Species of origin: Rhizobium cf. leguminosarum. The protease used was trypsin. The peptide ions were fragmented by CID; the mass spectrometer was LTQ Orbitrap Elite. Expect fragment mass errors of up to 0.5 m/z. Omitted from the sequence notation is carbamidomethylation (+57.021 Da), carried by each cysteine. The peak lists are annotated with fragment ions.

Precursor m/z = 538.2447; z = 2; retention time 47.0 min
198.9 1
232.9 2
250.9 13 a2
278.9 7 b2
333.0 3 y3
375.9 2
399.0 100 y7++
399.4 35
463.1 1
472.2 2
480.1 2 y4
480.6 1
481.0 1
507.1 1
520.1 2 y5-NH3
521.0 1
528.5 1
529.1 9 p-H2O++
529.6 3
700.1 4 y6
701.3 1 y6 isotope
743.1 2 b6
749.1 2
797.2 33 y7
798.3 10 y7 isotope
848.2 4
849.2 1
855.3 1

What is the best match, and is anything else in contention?
DYPYGFASR
Estimated confidence: very strong, 99%